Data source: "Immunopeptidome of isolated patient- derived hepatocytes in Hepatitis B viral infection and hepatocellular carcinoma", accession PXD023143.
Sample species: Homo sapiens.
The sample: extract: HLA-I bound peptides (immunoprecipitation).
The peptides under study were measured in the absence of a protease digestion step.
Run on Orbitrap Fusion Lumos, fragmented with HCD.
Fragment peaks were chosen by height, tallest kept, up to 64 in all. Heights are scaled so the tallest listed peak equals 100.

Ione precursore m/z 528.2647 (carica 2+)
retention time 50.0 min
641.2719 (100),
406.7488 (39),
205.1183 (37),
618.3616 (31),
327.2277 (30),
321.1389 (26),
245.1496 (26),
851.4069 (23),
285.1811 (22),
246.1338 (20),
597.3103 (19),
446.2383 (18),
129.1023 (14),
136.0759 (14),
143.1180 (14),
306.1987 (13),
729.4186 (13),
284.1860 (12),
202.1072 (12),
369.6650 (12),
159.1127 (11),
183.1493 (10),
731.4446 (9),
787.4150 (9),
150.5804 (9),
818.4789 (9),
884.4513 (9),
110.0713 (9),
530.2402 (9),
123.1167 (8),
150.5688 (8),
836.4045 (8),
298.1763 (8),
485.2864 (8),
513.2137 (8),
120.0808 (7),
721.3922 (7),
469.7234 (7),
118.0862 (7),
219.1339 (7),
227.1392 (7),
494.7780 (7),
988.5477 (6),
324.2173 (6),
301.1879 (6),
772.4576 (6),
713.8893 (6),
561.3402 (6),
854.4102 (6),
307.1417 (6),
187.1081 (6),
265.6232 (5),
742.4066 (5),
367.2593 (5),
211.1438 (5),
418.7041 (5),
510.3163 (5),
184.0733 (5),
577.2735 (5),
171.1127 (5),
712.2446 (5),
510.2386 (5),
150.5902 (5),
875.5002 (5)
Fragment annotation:
118.0862 → y1
205.1183 → y2
513.2137 → b4
641.2719 → b5
321.1389 → b5++
369.6650 → b6++
851.4069 → b7
469.7234 → b8++
187.1081 → y2-H2O
577.2735 → b5-CH4SO
787.4150 → b7-CH4SO
298.1763 → int. PLS
110.0713 → imm(H)
Peptide: HLM[+15.9949]DQPLSV
Confidence: almost certain, 99%
Modified residues: oxidation on M3
Elemental formula: C45H74N12O15S
Error: +2.9 ppm
Intensity explained: 32%
Bonds covered: 5 of 8
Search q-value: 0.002
Protein match: Laminin subunit gamma-2 (LAMC2, Q13753)
Protein positions: 1107-1115
Taxon: Homo sapiens
Observed mass: 1054.515 Da